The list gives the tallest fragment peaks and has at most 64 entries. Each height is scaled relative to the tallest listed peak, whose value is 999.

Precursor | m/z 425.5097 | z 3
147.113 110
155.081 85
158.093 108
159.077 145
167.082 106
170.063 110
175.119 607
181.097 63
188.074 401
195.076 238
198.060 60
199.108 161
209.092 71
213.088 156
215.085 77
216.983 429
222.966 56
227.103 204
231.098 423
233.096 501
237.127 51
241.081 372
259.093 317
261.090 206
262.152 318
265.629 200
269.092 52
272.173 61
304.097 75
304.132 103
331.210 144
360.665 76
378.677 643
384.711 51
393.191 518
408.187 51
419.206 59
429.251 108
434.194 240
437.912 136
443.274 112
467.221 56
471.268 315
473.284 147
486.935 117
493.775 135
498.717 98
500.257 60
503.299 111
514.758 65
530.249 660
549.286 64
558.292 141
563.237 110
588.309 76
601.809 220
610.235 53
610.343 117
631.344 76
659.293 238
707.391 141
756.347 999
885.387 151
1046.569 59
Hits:
  MEEEPEHMSR | 0.99
PTMs: none
Elemental formula: C50H79N15O20S2
Monoisotopic mass: 1273.5067 Da
Explained intensity: 58%
Protein: Cell growth regulator with EF hand domain protein 1 (CGREF1, Q24JZ6)
Position in protein: 61-70
Residues the ladder does not order: M1-E2
Fragment assignments: y1-17 (158.093), y1 (175.119), int. EP-28 (199.108), int. EP-18 (209.092), int. EP (227.103), int. EE-28 (231.098), a2 (233.096), int. EE-18 (241.081), int. EE (259.093), b2 (261.090), y2 (262.152), y4^2 (265.629), y6^2 (378.677), y3 (393.191), y7-18^2 (434.194), y8-18^2 (498.717), y4 (530.249), y9-18^2 (563.237), y5 (659.293), y6 (756.347), y7 (885.387)
Likely co-fragmented peptide: RGGSLPPHAQVR (3+, m/z 425.57): b5 (471.268), y4 (473.284), y5 (610.343), y6 (707.391)

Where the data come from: Sample: Bos taurus. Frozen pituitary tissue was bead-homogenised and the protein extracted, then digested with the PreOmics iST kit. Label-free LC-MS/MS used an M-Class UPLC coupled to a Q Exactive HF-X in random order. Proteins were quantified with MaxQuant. Conditions of this sample: material: anterior pituitary; treatment: high plane of nutrition; time: 21 weeks of age. Cleaved with trypsin. The fragmentation method was HCD.